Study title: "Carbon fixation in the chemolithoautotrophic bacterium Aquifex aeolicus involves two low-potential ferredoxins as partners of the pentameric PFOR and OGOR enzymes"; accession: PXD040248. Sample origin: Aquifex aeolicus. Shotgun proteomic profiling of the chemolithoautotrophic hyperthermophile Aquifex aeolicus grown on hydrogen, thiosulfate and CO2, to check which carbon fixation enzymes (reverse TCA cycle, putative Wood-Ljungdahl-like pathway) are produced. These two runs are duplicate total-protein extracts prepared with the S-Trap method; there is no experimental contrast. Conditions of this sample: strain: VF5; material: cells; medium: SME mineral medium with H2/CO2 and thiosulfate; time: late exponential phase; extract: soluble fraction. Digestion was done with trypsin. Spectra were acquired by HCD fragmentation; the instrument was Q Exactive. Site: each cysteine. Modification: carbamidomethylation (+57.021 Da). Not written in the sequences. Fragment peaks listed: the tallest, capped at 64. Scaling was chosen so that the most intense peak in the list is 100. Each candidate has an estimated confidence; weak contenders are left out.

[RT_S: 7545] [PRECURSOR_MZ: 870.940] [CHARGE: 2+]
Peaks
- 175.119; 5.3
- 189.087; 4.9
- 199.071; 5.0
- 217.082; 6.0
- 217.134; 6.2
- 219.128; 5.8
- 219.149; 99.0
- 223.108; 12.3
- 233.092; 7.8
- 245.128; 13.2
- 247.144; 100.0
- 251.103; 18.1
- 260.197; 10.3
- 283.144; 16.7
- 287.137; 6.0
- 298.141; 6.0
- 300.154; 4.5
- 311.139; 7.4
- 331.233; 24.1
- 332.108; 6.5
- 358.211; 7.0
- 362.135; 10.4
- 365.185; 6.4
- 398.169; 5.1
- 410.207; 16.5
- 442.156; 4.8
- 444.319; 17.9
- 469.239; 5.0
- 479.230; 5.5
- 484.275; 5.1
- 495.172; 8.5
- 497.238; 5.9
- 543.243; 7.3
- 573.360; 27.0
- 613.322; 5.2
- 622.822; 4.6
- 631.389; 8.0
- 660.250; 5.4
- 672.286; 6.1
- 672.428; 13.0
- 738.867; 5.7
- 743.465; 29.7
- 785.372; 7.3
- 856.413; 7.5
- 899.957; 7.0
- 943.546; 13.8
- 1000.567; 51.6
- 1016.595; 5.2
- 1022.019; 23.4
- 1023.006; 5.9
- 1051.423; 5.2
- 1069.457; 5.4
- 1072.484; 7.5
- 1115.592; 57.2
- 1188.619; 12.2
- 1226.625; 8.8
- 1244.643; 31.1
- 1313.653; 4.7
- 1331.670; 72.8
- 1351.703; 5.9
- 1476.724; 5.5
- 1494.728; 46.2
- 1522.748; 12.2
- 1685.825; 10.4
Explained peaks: y2+ +IK (260.197); y3+ +A (331.233); y4+ +I (444.319); y5+ +E (573.360); y6+ +V (672.428); y7+ +A (743.465); y9+ +AE (943.546); y10+ +G (1000.567); y11+ +D (1115.592); y12+ +E (1244.643); y12++ (622.822); y13+ +S (1331.670); y14+ +Y (1494.728); b2+ +VF (247.144); b3+ +Y (410.207); b4+ +S (497.238); y12-H2O+ (1226.625); y13-H2O+ (1313.653); y14-H2O+ (1476.724); y14-H2O++ (738.867); b4-H2O+ (479.230); a2+ (219.149); int SE-CO (189.087); int SE-H2O (199.071); int SE (217.082); int YS-CO (223.108); int YS-H2O (233.092); int YS (251.103); int FY-CO (283.144); int EAV (300.154); int FY (311.139); int SED (332.108); int FYS (398.169); int YSED (495.172)
Rank 1: VFYSEDGAEAVEIAIK [good]
Formula: C79H121N17O27 | Calculated mass: 1739.8618 Da | Intensity explained: 77% | Backbone bonds with an ion: 12 of 15 | Taxon: Aquifex aeolicus